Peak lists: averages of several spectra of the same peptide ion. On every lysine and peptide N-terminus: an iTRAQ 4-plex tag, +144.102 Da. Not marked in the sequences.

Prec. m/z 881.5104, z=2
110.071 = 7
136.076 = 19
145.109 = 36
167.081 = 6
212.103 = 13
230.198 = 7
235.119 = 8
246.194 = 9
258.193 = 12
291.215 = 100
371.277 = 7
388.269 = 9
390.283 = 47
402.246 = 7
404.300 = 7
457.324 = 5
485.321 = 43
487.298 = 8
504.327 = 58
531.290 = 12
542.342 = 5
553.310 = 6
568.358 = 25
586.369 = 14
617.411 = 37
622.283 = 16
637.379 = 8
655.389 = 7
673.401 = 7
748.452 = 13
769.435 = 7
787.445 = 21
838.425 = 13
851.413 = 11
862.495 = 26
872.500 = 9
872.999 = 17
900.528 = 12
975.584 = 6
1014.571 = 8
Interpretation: LINTSNINMLNVK [almost certain]
Chemical formula: C71[13C]6H136N20[15N]2O22S; Calculated mass: 1761.0062 Da; Explained intensity: 78%
Interpreted peaks:
tag ion	145.109
a1	230.198
b1	258.193
y1	291.215
b2	371.277
y2	390.283
a3	457.324
b3	485.321
y3-NH3	487.298
y3	504.327
b4-H2O	568.358
b4	586.369
y4	617.411
b5-H2O	655.389
b5	673.401
y5	748.452
b6-H2O	769.435
b6	787.445
y6	862.495
precursor-H2O^2	872.500
precursor-NH3^2	872.999
b7	900.528
y7	975.584
b8	1014.571

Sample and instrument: Sample from Plasmodium falciparum. Fragmentation mode: HCD.